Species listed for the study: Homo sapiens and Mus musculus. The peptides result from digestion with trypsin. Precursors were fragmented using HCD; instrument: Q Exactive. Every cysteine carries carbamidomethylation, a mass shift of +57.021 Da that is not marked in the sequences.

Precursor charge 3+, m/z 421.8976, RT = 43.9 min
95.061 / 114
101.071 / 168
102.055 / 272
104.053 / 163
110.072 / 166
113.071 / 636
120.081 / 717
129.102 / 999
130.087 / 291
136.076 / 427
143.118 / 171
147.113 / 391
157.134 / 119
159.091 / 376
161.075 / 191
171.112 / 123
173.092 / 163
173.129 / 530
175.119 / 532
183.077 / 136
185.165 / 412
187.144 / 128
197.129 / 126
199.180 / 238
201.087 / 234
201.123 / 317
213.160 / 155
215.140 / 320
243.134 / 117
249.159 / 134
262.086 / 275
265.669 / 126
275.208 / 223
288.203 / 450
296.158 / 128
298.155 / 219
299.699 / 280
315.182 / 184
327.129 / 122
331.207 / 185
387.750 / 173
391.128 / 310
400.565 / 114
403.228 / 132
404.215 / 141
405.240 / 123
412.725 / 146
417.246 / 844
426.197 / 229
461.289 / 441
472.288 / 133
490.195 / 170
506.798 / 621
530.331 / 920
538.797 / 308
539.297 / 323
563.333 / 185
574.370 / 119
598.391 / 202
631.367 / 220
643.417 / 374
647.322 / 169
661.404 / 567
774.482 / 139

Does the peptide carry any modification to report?
Yes, it carries oxidation on M1.

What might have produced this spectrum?
M(+15.99)NEVISLWKK
P(correct): 99%

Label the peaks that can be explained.
y1: 147.113
y2: 275.208
y3: 461.289
y4: 574.370
y5: 661.404
y5++: 331.207
y6: 774.482
y6++: 387.750
b2: 262.086
b3: 391.128
b4: 490.195
y1-H2O: 129.102
y1-NH3: 130.087
b3-CH4SO: 327.129
b4-CH4SO: 426.197
parent-CH4SO+++: 400.565
immonium E: 102.055
immonium M: 104.053
immonium W: 159.091

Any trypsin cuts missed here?
1 (after K9).